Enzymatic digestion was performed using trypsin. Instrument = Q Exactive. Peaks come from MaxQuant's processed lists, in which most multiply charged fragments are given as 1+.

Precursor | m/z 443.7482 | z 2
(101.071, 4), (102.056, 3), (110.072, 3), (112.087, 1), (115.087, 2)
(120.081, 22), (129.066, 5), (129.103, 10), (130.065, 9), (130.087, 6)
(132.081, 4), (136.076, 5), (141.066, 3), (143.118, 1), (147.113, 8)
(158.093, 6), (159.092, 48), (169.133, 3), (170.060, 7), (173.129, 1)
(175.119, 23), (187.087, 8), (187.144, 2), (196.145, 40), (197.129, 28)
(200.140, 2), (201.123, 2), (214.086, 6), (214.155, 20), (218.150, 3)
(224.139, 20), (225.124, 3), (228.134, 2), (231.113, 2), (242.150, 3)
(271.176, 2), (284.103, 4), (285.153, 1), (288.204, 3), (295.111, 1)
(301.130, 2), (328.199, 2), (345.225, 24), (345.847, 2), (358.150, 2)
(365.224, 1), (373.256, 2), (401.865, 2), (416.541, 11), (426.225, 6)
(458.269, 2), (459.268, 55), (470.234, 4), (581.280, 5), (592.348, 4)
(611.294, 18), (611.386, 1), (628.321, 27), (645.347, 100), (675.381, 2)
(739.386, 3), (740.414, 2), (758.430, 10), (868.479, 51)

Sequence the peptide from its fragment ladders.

Precursor m/z 443.7482 at 2+ works out to 885.482 Da neutral mass.

Series: y; read from: C-terminus; start: water plus a proton (19.018):
y1 175.119: +156.101 = R
y2 288.204: +113.085 = L/I
y3 345.225: +57.021 = G
y4 459.268: +114.043 = N
y5 645.347: +186.079 = W
y6 758.430: +113.083 = L/I
The gap from the last y ion to the whole peptide (MH+) is 128.06, which corresponds to Q

QLWNGLR matches; calculated mass 885.482 Da. Caveat: nothing in these steps tells L from I.

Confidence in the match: 99%
Matched peaks:
- a1, 101.071
- imm R-NH3, 112.087
- y1-NH3, 158.093
- imm W, 159.092
- y1, 175.119
- a2, 214.155
- b2-H2O, 224.139
- b2-NH3, 225.124
- b2, 242.150
- y2-NH3, 271.176
- y2, 288.204
- internal-WN, 301.130
- y3-NH3, 328.199
- y3, 345.225
- internal-WNG, 358.150
- y4, 459.268
- b5-H2O, 581.280
- y5-NH3, 628.321
- y5, 645.347
- y6, 758.430